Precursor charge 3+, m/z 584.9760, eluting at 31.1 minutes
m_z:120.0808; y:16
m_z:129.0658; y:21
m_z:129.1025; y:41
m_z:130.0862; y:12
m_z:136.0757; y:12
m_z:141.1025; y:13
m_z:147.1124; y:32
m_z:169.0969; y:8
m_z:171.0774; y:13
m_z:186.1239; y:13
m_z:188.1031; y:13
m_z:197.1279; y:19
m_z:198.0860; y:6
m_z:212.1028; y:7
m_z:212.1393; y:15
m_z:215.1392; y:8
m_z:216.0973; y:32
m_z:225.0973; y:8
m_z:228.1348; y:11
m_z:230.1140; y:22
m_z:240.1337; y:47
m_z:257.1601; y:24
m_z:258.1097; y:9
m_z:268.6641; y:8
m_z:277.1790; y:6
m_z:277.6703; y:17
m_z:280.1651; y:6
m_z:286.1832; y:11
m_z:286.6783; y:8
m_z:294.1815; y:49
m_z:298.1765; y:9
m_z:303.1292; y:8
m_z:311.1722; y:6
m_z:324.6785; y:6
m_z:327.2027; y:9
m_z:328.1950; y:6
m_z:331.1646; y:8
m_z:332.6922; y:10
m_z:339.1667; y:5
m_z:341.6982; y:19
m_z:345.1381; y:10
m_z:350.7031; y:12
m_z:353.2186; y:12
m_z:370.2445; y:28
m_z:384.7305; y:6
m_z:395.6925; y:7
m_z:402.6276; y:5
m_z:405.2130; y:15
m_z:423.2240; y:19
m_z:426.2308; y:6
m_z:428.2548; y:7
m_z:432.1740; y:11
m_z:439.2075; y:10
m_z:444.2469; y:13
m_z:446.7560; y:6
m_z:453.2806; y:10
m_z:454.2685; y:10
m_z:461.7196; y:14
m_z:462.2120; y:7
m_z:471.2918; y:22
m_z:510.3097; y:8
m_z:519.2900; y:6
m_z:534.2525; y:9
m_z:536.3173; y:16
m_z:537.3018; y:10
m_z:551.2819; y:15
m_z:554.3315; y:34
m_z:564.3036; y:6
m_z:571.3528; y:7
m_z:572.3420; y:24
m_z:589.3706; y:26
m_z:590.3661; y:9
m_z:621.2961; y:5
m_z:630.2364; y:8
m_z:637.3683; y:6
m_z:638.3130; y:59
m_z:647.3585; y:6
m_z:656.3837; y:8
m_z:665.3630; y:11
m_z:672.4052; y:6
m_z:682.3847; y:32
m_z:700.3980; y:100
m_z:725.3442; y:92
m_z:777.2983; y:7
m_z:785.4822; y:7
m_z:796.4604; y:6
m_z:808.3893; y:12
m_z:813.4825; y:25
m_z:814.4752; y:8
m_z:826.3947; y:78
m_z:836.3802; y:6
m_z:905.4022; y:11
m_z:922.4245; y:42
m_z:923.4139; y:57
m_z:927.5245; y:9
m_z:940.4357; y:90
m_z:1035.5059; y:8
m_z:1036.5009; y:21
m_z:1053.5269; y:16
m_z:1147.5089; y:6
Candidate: (+57.02)-AKLTTQINTSSQEFK
Conf.: weak, 50%
Also possible: AK(+57.02)LTTQINTSSQEFK [very weak, 35%]
Protein match: Propionyl CoA carboxylase beta subunit (lpg1827, Q5ZUH1)
Residues: 2-16
Organism: Legionella pneumophila
Precursor neutral mass: 1751.906 Da
Assignments (top candidate): b6 (700.3980), y6 (725.3442), y8 (940.4357), y7 (826.3947), y5 (638.3130), y8-NH3 (923.4139), y2 (294.1815), b2-NH3 (240.1337), y8-H2O (922.4245), y1-H2O (129.1025), b5-H2O (554.3315), int. NT (216.0973), y1 (147.1124), b6-H2O (682.3847), b3 (370.2445), b7 (813.4825), b2 (257.1601), b5 (572.3420), int. TQ (230.1140), b4 (471.2918), y9-NH3 (1036.5009), b1 (129.0658), y3 (423.2240), int. LT-H2O (197.1279), b6-H2O++ (341.6982), b5-H2O++ (277.6703), b2-H2O++ (120.0808), y9 (1053.5269), y4 (551.2819), y3-H2O (405.2130), y8-H2O++ (461.7196), int. NT-CO (188.1031), int. LTTQ (444.2469), b3-NH3 (353.2186), b6++ (350.7031), y7-H2O (808.3893), y1-NH3 (130.0862), int. IN (228.1348), int. SSQE (432.1740), b4-NH3 (454.2685), b4-H2O (453.2806), int. SQE (345.1381), y4-NH3 (534.2525), b8 (927.5245), int. QE (258.1097), int. NTS (303.1292), y9-H2O (1035.5059), int. LT (215.1392), y8-NH3++ (462.2120), int. TQ-H2O (212.1028), a7 (785.4822), int. NT-H2O (198.0860), a6 (672.4052), b7-NH3 (796.4604)

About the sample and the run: Species in the dataset: Legionella pneumophila subsp. pneumophila and Legionella pneumophila subsp. pneumophila str. Philadelphia 1. Sample details: strain: Philadelphia 1 (ATCC 33152); extract: StrepXT affinity purification, SDS-PAGE gel band. Enzyme: trypsin. The experiment used Orbitrap Exploris 240 as its mass spectrometer.